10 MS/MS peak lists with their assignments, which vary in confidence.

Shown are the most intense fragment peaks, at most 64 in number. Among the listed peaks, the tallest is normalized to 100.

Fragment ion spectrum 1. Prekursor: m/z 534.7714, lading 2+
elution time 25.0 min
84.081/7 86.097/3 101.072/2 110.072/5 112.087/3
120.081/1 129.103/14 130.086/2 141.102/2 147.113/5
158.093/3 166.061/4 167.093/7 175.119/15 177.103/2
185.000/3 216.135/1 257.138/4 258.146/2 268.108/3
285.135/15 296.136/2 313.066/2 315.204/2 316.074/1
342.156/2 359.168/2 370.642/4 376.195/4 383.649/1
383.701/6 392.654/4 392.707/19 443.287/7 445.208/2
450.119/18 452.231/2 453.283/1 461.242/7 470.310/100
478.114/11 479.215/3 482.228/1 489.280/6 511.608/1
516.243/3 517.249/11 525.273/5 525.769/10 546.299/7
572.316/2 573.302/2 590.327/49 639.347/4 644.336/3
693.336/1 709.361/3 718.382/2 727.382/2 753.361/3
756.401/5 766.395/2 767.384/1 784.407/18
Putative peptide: none found
Measured neutral mass: 1067.528 Da

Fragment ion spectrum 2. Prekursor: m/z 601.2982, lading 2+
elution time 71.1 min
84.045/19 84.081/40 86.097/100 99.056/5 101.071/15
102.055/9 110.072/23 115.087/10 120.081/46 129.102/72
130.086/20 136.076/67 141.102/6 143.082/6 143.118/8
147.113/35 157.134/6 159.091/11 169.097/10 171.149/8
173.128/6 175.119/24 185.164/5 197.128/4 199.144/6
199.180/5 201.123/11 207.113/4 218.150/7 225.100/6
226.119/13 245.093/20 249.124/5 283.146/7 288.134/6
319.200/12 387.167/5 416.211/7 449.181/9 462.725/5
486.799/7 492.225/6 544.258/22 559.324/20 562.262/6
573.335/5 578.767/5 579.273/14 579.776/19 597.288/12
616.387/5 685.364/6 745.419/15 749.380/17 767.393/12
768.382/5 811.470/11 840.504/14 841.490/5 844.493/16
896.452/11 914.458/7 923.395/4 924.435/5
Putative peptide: none found
Measured neutral mass: 1200.582 Da

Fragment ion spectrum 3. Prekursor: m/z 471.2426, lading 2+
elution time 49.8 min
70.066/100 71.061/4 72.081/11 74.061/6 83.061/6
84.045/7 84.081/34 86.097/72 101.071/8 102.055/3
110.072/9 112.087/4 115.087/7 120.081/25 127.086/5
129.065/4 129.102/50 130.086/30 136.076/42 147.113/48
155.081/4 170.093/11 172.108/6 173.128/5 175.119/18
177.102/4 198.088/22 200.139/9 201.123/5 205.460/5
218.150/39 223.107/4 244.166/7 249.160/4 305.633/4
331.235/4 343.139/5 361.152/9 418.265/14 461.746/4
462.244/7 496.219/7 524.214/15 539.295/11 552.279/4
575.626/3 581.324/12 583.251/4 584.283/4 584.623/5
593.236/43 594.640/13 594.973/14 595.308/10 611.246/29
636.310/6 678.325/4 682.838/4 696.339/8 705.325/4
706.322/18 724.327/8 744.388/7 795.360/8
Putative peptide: QS[Dehydrated]YYSIAK, fairly high, 90%
Intensity explained: 63%
Measured neutral mass: 940.471 Da
Peak labels: 84.05: immonium Q-NH3; 84.08: immonium K-NH3; 86.10: immonium L/I; 101.07: a1; 129.10: y1-H2O; 130.09: y1-NH3; 136.08: immonium Y; 147.11: y1; 170.09: a2; 198.09: b2; 200.14: y2-H2O; 201.12: y2-NH3; 218.15: y2; 331.24: y3; 343.14: b3-H2O; 361.15: b3; 418.27: y4; 496.22: a4; 524.21: b4; 581.32: y5; 583.25: a5; 593.24: b5-H2O; 611.25: b5; 696.34: a6; 706.32: b6-H2O; 724.33: b6; 744.39: y6; 795.36: b7

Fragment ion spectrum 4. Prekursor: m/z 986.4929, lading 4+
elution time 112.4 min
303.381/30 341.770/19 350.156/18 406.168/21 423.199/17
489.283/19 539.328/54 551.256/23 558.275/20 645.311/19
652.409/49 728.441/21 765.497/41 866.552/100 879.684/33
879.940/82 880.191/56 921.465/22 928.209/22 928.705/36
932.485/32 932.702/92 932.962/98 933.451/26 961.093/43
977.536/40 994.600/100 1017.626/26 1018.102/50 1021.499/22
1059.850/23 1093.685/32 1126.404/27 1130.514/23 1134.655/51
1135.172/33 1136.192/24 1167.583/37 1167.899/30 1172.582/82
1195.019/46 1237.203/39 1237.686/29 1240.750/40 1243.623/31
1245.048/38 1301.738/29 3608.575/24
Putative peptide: DVPNPNQDDDDDEGFSFNPLKIEVFVQTLLHLAAK as its M+2 isotope, low, 50%; else DVPNPNQDDDDDEGFSFN[Deamidated]PLKIEVFVQTLLHLAAK as its M+1 isotope, very low, 30%
Deamidation and a 13C precursor both add about 1 Da.
Measured neutral mass: 3941.942 Da (M+2 peak)
Peak labels (top candidate): 423.20: int. PNPN; 489.28: y9-NH3 2+; 539.33: y5; 551.26: int. PNPNQ; 652.41: y6; 765.50: y7; 866.55: y8; 994.60: y9; 1017.63: y18 2+; 1093.69: y10; 1134.66: y20 2+; 1172.58: y31 3+; 1240.75: y11

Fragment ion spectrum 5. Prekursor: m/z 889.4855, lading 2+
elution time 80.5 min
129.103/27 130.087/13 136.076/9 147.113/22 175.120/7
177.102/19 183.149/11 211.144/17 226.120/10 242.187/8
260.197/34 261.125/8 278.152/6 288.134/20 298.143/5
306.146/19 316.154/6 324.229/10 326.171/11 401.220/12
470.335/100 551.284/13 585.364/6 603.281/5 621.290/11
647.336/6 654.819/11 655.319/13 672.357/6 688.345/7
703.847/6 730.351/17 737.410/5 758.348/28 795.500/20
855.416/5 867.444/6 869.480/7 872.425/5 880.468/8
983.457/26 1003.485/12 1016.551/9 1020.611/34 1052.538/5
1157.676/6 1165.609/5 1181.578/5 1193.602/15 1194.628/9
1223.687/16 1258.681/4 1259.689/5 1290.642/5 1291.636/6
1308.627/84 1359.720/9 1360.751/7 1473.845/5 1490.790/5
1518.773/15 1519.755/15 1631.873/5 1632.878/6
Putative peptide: [Carbamidomethyl]-FTISDHPQPIDPLLK, low, 50%
Measured neutral mass: 1776.956 Da
Peak labels: 129.10: y1-H2O; 130.09: y1-NH3; 147.11: y1; 177.10: a1; 183.15: int. PI-CO; 211.14: int. PI; 226.12: int. PQ; 242.19: y2-H2O; 260.20: y2; 278.15: a2; 288.13: b2-H2O; 306.15: b2; 324.23: int. PLL; 326.17: int. PID; 401.22: b3-H2O; 470.34: y4; 551.28: int. PQPID; 585.36: y5; 603.28: b5-H2O; 621.29: b5; 654.82: b11 2+; 655.32: b11 2+ isotope; 730.35: a6; 758.35: b6; 795.50: y7; 855.42: b7; 880.47: p-H2O 2+; 983.46: b8; 1020.61: y9; 1157.68: y10; 1165.61: a10; 1193.60: b10; 1308.63: b11; 1359.72: y12; 1518.77: b13; 1631.87: b14; 1632.88: b14 isotope

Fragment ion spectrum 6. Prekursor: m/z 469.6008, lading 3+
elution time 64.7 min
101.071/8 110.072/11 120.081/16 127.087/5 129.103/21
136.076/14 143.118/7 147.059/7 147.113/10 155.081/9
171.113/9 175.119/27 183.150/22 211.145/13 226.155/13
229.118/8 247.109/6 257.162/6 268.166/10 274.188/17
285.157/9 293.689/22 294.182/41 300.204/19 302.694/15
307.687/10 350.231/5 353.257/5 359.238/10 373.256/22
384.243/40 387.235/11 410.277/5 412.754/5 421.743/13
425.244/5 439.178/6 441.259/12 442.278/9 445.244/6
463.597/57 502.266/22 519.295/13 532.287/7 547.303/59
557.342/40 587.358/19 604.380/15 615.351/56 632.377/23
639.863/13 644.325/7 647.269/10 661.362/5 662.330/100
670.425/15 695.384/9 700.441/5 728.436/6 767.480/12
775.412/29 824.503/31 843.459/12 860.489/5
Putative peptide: QYK[Trimethyl]GIIDC[Propionamide]VVR, fairly high, 85%
Intensity explained: 52%
Measured neutral mass: 1405.781 Da
Peak labels: 101.07: a1; 136.08: immonium Y; 143.12: int. GI-CO; 171.11: int. GI; 175.12: y1; 229.12: int. ID; 257.16: y2-NH3; 274.19: y2; 307.69: b5-H2O 2+; 373.26: y3; 421.74: b7-H2O 2+; 445.24: b3-NH3; 463.60: p-H2O 3+; 502.27: b4-NH3; 519.30: b4; 547.30: y4; 604.38: a5; 615.35: b5-NH3; 632.38: b5; 639.86: y10 2+; 644.33: y5-H2O; 662.33: y5; 728.44: b6-NH3; 775.41: y6; 843.46: b7-NH3; 860.49: b7

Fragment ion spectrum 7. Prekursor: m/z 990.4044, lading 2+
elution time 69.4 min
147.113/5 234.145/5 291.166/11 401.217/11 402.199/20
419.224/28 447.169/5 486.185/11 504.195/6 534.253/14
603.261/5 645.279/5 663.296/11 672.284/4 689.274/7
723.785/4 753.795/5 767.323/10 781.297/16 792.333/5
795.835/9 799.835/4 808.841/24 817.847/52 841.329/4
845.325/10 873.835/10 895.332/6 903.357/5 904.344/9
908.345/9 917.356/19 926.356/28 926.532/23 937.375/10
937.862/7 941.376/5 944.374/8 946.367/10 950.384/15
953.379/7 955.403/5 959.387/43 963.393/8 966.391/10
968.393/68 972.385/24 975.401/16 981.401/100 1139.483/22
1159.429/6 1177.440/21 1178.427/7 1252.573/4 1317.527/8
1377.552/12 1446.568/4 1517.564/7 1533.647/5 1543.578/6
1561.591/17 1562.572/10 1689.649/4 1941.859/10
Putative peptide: S[Phospho]TDTGVSLPSYEEDQGSK, low, 45%; else STDTGVS[Phospho]LPSYEEDQGSK, very low, 35%; else STDT[Phospho]GVSLPSYEEDQGSK, very low, 10%
These differ only in where the modification sits.
Measured neutral mass: 1978.794 Da
Peak labels (top candidate): 147.11: y1; 234.15: y2; 291.17: y3; 401.22: y4-H2O; 402.20: y4-NH3; 419.22: y4; 534.25: y5; 645.28: y6-H2O; 663.30: y6; 792.33: y7; 841.33: b8; 955.40: y8; 981.40: p-H2O 2+; 1139.48: y10; 1252.57: y11; 1317.53: b12; 1446.57: b13; 1543.58: b14-H2O; 1561.59: b14; 1689.65: b15

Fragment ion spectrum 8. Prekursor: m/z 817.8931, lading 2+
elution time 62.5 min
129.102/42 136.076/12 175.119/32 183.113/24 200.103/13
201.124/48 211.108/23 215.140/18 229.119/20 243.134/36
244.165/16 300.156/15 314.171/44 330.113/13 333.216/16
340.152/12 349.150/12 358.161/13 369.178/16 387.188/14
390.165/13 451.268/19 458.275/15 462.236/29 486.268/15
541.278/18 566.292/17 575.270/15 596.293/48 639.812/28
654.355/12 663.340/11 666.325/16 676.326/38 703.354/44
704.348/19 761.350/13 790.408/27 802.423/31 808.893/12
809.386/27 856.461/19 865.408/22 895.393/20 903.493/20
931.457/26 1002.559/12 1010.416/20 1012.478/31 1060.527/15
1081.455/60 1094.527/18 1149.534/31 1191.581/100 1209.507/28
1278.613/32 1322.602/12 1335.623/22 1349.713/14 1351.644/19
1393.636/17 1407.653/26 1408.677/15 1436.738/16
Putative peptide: [Carbamidomethyl]-IESVHFSDQFSGPK, medium, 65%
Measured neutral mass: 1633.772 Da
Peak labels: 129.10: y1-H2O; 244.17: y2; 300.16: b2; 369.18: b3-H2O; 387.19: b3; 575.27: y10 2+; 663.34: y6; 761.35: y7-NH3; 808.89: p-H2O 2+; 809.39: p-NH3 2+; 865.41: y8; 1012.48: y9; 1149.53: y10; 1335.62: y12

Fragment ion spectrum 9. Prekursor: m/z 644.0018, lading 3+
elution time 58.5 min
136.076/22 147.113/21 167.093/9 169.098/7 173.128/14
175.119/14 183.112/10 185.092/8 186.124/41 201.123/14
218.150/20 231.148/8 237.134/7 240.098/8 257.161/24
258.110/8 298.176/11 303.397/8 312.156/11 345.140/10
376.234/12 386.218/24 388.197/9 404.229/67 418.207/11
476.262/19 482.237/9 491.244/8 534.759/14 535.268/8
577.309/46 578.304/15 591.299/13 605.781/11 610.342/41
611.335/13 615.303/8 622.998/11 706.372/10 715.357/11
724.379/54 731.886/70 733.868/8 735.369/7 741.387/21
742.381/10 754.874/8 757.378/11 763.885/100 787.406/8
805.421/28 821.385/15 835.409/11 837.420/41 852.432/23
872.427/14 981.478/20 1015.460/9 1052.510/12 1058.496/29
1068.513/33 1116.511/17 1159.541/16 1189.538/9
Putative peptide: unknown
Measured neutral mass: 1928.984 Da

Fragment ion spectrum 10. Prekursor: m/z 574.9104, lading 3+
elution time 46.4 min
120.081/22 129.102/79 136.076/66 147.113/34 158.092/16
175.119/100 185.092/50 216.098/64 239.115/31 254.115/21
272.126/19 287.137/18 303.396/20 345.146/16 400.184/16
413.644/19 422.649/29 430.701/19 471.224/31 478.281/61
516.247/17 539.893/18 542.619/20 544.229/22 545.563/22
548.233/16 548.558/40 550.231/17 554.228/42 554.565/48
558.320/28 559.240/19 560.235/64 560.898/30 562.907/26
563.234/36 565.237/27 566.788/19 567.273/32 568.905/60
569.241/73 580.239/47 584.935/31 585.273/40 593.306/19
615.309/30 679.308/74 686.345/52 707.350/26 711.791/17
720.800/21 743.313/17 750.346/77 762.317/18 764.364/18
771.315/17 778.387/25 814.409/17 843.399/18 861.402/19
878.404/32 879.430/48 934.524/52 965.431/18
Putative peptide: HTGPNSPDTANDGFVR + a calcium ion in place of two protons (+37.947 Da) (site open), fairly high, 90%
Measured neutral mass: 1721.709 Da
Peak labels: 120.08: immonium F; 158.09: y1-NH3; 175.12: y1; 239.12: b2; 254.12: b5 2+; 287.14: int. TAN; 413.64: b8-H2O 2+; 422.65: b8 2+; 478.28: y4; 565.24: y10 2+; 568.91: p-H2O 3+; 569.24: p-NH3 3+; 593.31: y5; 707.35: y6; 778.39: y7; 879.43: y8

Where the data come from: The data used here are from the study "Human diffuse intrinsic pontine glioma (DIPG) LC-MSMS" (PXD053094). The sample originates from Homo sapiens. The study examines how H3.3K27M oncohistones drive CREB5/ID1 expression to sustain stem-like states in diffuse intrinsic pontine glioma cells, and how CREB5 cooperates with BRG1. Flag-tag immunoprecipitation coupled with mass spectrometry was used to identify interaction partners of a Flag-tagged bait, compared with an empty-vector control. The sample: material: anti-Flag immunoprecipitate from whole-cell lysate; extract: Flag affinity pull-down, SDS-PAGE gel bands. Digestion protease: trypsin. Which instrument and fragmentation? Q Exactive HF and HCD.